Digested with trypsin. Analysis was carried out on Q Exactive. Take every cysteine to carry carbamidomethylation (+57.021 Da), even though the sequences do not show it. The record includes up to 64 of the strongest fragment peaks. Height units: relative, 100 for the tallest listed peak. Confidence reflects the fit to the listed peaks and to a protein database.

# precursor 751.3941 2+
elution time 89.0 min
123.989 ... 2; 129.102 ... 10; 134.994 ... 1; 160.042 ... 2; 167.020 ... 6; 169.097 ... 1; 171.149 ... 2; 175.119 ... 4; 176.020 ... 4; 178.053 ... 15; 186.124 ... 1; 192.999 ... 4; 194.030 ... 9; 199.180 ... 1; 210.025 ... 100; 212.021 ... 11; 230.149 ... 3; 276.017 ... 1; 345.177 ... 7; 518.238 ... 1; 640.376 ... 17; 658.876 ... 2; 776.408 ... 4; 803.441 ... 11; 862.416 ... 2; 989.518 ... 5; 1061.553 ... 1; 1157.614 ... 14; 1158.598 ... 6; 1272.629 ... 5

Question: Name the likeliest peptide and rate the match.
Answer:
* TKDPAWYPPASIR	0.99

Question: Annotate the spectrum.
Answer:
175.119: y1
230.149: b2
345.177: b3
518.238: internal-PAWY
640.376: y6
803.441: y7
862.416: b7
989.518: y8
1157.614: y10
1272.629: y11

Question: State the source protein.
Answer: L,D-TPase catalytic domain-containing protein (PA2854, Q9HZZ0), residues 142 to 154.

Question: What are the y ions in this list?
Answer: y1, y6, y7, y8, y10 and y11.

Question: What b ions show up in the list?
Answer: b2, b3 and b7.